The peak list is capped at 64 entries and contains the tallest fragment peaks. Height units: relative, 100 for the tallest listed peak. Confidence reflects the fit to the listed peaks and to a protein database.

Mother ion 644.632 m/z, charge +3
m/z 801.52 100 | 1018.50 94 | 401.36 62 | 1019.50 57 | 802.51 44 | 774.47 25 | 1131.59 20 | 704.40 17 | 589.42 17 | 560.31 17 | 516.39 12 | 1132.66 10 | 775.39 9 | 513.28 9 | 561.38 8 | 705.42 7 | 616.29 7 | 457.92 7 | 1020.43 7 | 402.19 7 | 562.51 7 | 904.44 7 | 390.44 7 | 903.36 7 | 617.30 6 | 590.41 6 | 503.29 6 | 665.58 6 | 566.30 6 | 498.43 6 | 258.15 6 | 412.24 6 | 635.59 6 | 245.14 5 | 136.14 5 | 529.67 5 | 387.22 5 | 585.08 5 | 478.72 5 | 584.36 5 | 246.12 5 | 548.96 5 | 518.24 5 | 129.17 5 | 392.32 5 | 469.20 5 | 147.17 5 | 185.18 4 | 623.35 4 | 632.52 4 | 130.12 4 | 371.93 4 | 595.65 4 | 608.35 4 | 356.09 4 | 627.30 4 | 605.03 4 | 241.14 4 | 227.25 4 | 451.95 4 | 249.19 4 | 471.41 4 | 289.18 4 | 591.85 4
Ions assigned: 147.17 = y1; 390.44 = y4; 589.42 = y6; 704.40 = y7; 801.52 = y8; 401.36 = y8 2+; 457.92 = y9 2+; 387.22 = b3; 516.39 = b4; 774.47 = b6; 1018.50 = b8; 1131.59 = b9; 566.30 = b9 2+; 590.41 = y6 iso1; 705.42 = y7 iso1; 775.39 = b6 iso1; 802.51 = y8 iso1; 1019.50 = b8 iso1; 1132.66 = b9 iso1
Match: RTEEEEEDLPDAQTAAK (99%)
Mods: none
Elemental formula: C78H126N22O35
Calculated monoisotopic mass: 1930.8756 Da
Bonds covered: 9 of 16
Source protein: Regulator of G-protein signaling 10 (RGS10, O43665)
Residues: 157-173
Protein's organism: Homo sapiens
Residues the ladder does not order: R1-E3, E7-D8, A12-Q13, T14-A16

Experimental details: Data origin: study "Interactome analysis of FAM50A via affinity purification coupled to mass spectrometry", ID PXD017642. The sample was prepared from Homo sapiens. Proteins were cut into peptides with trypsin. Spectra from Orbitrap Fusion, fragmentation method HCD. Low-resolution MS/MS; allow 0.5 m/z on fragment masses.